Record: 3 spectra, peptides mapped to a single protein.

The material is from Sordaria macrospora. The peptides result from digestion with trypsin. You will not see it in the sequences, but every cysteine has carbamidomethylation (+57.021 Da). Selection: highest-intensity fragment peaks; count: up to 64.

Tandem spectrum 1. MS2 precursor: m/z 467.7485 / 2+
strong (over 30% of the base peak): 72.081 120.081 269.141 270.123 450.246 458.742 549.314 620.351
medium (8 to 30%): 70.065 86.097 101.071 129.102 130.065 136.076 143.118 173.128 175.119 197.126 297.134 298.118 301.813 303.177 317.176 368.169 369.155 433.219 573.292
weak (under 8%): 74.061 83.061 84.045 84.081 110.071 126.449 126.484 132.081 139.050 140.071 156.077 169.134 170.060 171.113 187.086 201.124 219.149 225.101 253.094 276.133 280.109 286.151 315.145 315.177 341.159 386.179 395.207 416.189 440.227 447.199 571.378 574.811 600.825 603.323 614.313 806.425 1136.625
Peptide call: QWAVFQR
Chance of being right: 99%
Matched peaks:
- y5, 620.351
- prec-H2O 2+, 458.742
- y3, 450.246
- Imm-V, 72.081
- Imm-F, 120.081
- y4, 549.314
- y1, 175.119
- b2-NH3, 298.118
- b2-H2O, 297.134
- b3-NH3, 369.155
- y3-NH3, 433.219
- int(AV-CO), 143.118
- y2, 303.177
- a1, 101.071
- b3-H2O, 368.169
- y2-NH3, 286.151
- y6, 806.425
- Imm-Q-NH3, 84.045
- int(AV), 171.113
- int(FQ), 276.133
- y5-NH3, 603.323
- y6-NH3 2+, 395.207
- b5-H2O, 614.313
- b2, 315.145
- b3, 386.179

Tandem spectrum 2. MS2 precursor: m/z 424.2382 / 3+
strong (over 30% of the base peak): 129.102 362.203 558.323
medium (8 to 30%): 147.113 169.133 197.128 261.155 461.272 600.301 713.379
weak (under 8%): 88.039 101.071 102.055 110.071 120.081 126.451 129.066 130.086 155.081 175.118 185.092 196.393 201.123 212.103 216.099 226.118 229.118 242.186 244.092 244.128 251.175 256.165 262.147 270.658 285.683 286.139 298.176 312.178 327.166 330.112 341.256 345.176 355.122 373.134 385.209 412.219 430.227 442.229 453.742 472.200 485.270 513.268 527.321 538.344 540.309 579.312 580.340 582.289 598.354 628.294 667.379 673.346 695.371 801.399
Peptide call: IKVEGADPVTNK
Chance of being right: 99%
Matched peaks:
- y5, 558.323
- y3, 362.203
- y1-H2O, 129.102
- y4, 461.272
- b7, 713.379
- int(PV-CO), 169.133
- y2, 261.155
- int(PV), 197.128
- y1, 147.113
- b2, 242.186
- int(VE), 229.118
- b6, 598.354
- Imm-D, 88.039
- int(VT), 201.123
- b3, 341.256
- int(VEG), 286.139
- y6, 673.346
- int(PVTN), 412.219
- y2-NH3, 244.128
- int(EGAD), 373.134
- int(TN), 216.099
- y1-NH3, 130.086
- y5-H2O, 540.309
- Imm-E, 102.055
- int(GA-CO), 101.071
- int(GA), 129.066
- int(PVT), 298.176
- b7-H2O, 695.371
- y8, 801.399
- int(GAD), 244.092
- b5, 527.321
- y3-NH3, 345.176
- b6-H2O, 580.340
- y5-H2O 2+, 270.658
- y11 2+, 579.312

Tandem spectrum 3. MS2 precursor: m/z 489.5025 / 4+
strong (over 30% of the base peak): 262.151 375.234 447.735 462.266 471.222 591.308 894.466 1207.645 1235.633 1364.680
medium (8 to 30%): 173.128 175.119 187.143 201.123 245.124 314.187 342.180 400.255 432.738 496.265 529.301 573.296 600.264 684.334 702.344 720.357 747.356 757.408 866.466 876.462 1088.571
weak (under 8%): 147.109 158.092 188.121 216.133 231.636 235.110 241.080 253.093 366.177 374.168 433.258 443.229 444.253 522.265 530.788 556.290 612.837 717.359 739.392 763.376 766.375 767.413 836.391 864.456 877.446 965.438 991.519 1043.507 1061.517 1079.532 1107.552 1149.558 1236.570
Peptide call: KSALEIDHPPFEESLSR
Chance of being right: 99%
Matched peaks:
- y4, 462.266
- b8, 894.466
- y2, 262.151
- y5, 591.308
- y3, 375.234
- b11, 1235.633
- b12, 1364.680
- a11, 1207.645
- int(PPFE), 471.222
- b8 2+, 447.735
- y1, 175.119
- b9 2+, 496.265
- y5-H2O, 573.296
- y6-H2O, 702.344
- y2-NH3, 245.124
- int(SL-CO), 173.128
- b7, 757.408
- b8-H2O, 876.462
- int(PPF), 342.180
- y6, 720.357
- b10, 1088.571
- b5, 529.301
- int(PPFEE), 600.264
- b4, 400.255
- a8, 866.466
- int(SL), 201.123
- y9, 1061.517
- y1-NH3, 158.092
- y4-H2O, 444.253
- y9-H2O, 1043.507
- int(PFE), 374.168
- b8-NH3, 877.446
- int(DH), 253.093
- b2, 216.133
- y9-H2O 2+, 522.265
- int(IDH), 366.177
- b9, 991.519
- b7-H2O, 739.392
- y3 2+, 188.121
- y4 2+, 231.636

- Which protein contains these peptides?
  Elongator complex protein 2 (SMACR_04413, A0A8S8ZPV1).

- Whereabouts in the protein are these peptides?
  IKVEGADPVTNK (158-169), KSALEIDHPPFEESLSR (465-481), QWAVFQR (579-585).

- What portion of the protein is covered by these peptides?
  4% coverage, from 36 of 811 residues.